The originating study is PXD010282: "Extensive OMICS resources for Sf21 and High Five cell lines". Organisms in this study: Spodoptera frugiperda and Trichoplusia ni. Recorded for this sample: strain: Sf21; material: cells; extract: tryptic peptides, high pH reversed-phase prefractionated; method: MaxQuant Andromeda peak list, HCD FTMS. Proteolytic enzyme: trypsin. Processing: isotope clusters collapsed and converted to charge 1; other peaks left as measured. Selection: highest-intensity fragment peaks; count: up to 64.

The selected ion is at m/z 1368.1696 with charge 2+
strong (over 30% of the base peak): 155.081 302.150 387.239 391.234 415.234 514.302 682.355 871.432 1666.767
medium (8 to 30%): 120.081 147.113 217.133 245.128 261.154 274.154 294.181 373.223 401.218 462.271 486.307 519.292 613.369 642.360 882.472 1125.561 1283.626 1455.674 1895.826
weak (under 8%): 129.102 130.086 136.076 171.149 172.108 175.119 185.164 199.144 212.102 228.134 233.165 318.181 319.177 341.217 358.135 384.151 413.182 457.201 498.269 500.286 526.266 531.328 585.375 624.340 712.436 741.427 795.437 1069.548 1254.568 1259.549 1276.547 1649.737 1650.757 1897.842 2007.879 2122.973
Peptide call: VVPGFIVQGGDPNGDGTGGESIYGAPFK
ID confidence: 99%
Also possible: n/a
Mods: none; Calculated monoisotopic mass: 2734.3239 Da; Backbone bonds with an ion: 17 of 27; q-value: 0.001; Measured neutral mass: 2734.325 Da; Order taken from the database: P3-F5, G9-D11, P12-N13, G14-D15, G16-T17, G18-E20
Peaks accounted for: y1 147.113 | y2 294.181 | y3 391.234 | y4 462.271 | y5 519.292 | y6 682.355 | y7 795.437 | y8 882.472 | y11 1125.561 | y13 1283.626 | y15 1455.674 | y17 1666.767 | y20 1895.826 | y22 2122.973 | b2 199.144 | b5 500.286 | b6 613.369 | b7 712.436 | y1-H2O 129.102 | y1-NH3 130.086 | y3-H2O 373.223 | y17-NH3 1649.737 | a2 171.149 | a6 585.375 | internal PGF 302.150 | internal GFI 318.181 | internal IVQ 341.217 | internal QGGD 358.135 | internal GDPN 384.151 | internal VPGF 401.218 | internal PGFI 415.234 | internal PGFIV 514.302 | internal PGFIVQ 642.360 | Imm-F 120.081 | Imm-Y 136.076